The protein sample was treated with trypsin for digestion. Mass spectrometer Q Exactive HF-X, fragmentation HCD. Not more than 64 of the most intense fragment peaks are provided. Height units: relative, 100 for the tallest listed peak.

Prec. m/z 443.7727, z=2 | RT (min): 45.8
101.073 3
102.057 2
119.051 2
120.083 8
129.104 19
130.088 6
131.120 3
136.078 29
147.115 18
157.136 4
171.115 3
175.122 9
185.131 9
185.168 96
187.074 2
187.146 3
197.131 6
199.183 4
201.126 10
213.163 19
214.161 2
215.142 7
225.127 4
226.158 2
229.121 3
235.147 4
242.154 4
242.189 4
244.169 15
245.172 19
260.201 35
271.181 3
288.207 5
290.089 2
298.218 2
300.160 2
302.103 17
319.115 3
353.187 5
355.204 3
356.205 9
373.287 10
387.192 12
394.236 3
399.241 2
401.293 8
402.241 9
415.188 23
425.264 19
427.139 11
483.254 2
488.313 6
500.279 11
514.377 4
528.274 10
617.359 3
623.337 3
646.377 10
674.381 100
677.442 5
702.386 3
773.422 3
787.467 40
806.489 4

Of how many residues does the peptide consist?
8 residues.

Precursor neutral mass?
Take the m/z, subtract 1.00728, multiply what remains by 2, and you get 885.531 Da.

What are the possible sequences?
VLGEDILK
Reliability: very strong

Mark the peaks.
* 147.115 = y1
* 260.201 = y2
* 373.287 = y3
* 488.313 = y4
* 617.359 = y5
* 674.381 = y6
* 787.467 = y7
* 394.236 = y7++
* 213.163 = b2
* 129.104 = y1-H2O
* 130.088 = y1-NH3
* 185.168 = a2
* 242.189 = a3
* 171.115 = LG internal
* 187.074 = GE internal
* 201.126 = DI-CO internal
* 229.121 = DI internal
* 300.160 = LGE internal
* 302.103 = GED internal
* 415.188 = LGED internal
* 102.057 = Imm-E

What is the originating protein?
Xanthine phosphoribosyltransferase (xpt, A0A1D2K871, Brochothrix thermosphacta), residues 14 to 21.

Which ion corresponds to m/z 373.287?
You are looking at y3 at m/z 373.287, which corresponds to the last 3 residues (ILK), charge 1+.

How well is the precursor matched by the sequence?
The calculated m/z comes out at 443.7658, for an error of +15.5 ppm.